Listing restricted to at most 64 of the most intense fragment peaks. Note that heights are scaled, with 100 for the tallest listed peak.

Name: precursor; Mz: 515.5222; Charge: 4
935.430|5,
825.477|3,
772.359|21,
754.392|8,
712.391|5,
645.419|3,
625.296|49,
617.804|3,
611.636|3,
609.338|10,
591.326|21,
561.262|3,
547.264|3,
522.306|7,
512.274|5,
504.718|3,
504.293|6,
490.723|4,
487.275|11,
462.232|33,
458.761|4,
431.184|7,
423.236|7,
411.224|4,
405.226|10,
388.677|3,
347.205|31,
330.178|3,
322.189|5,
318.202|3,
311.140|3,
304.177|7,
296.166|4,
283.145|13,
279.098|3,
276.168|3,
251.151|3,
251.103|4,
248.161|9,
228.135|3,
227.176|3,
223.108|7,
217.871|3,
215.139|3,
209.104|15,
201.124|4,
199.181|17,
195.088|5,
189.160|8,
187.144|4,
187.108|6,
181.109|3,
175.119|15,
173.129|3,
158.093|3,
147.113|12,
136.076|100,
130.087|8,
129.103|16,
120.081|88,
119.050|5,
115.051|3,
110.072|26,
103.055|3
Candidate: LLDGTHQQHGFLSLTYTK (90%)
Monoisotopic mass: 2058.0534 Da; Mass error: +3.0 ppm; Backbone bonds with an ion: 7 of 17; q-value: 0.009; Source protein: Intermembrane lipid transfer protein VPS13B (VPS13B, Q7Z7G8); Protein positions: 1438-1455; Protein's organism: Homo sapiens; Measured neutral mass: 2058.060 Da
Assignments: 136.08 imm. Y | 120.08 imm. F | 110.07 imm. H | 199.18 a2 | 129.10 y1-H2O | 147.11 y1 | 248.16 y2 | 130.09 y1-NH3 | 304.18 y5-H2O 2+ | 195.09 internal-HG | 512.27 y4 | 712.39 y6 | 411.22 y3 | 201.12 internal-LS | 187.14 internal-LT-CO | 227.18 b2 | 825.48 y7 | 173.13 internal-LS-CO | 215.14 internal-LT | 611.64 y16 3+ | 617.80 b11 2+
Probable second peptide in the scan: HALTVSYFYDATR/3 at m/z 515.26, with 175.12 y1 | 209.10 b2 | 276.17 y2 | 322.19 b3 | 347.21 y3 | 423.24 b4 | 462.23 y4 | 522.31 b5 | 609.34 b6 | 625.30 y5 | 772.36 y6 | 935.43 y7

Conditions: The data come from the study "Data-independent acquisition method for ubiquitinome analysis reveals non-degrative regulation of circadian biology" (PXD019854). The sample under study is from Homo sapiens. Lysis in SDC buffer, reduction/alkylation, trypsin/LysC digestion; basic reversed-phase fractionation into 96 fractions concatenated into pools; K-ε-GG antibody diGly enrichment; nanoLC (50 cm C18) on Q Exactive HF-X, DDA Top12 HCD for library. Conditions of this sample: strain: U2OS; material: cells; treatment: MG132 (proteasome inhibitor); dose: 10 µM; time: 4 h; medium: DMEM with 10% fetal bovine serum; extract: diGly (K-ε-GG) antibody enrichment; fraction: pool P2. The sample was digested using trypsin. For these spectra the fragmentation method was HCD.